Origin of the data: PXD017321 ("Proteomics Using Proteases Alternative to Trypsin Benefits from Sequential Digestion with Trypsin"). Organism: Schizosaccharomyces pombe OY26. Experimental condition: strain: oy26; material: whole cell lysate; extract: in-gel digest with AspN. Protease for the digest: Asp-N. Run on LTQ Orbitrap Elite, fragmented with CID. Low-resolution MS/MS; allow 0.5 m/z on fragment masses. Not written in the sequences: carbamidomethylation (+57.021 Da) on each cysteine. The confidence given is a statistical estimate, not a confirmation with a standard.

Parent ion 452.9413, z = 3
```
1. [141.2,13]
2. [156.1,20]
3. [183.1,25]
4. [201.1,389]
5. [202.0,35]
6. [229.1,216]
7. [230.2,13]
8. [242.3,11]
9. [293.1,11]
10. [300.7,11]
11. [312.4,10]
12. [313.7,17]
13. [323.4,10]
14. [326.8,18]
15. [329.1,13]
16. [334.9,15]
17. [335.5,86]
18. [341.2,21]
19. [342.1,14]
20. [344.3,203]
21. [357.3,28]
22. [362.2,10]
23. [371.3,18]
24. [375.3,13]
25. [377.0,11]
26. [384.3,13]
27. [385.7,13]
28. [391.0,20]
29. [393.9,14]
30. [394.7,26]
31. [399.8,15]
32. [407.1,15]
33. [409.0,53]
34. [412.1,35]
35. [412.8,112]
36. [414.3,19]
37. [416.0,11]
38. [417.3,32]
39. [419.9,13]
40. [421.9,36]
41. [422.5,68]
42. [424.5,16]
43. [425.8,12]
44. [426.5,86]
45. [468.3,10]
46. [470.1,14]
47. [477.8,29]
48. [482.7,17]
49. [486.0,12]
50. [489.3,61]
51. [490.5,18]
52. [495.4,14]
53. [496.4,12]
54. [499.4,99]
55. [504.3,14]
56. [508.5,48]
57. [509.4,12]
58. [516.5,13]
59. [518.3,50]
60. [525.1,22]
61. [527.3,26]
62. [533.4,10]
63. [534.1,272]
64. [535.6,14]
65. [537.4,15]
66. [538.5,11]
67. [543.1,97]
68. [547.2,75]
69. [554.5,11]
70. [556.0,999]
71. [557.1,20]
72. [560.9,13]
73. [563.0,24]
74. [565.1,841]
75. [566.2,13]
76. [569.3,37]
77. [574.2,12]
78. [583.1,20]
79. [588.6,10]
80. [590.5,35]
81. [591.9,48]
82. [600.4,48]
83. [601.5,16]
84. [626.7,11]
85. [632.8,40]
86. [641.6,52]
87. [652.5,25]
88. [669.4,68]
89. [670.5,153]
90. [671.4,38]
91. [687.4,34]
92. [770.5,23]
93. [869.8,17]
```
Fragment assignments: 489.3 y5+; 590.5 y6+; 687.4 y7+; 344.3 y7++; 394.7 y8++; 508.5 y10++; 565.1 y11++; 229.1 b2+; 569.3 b5+; 670.5 b6+; 591.9 b11++; 499.4 y10-H2O++; 556.0 y11-H2O++; 201.1 a2+; 335.5 b6++ or y7-H2O++; 671.4 b6+ iso1
What it could be:
- DIIKVTPTSKVVG: 99%
Formula: C61H109N15O19; Monoisotopic mass: 1355.8024 Da; Intensity explained: 61%; Backbone bonds with an ion: 7 of 12; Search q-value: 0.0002; Source protein: Pyruvate carboxylase (pyr1, Q9UUE1); Order taken from the database: D1-I2, K4-V5, S9-V11, V12-G13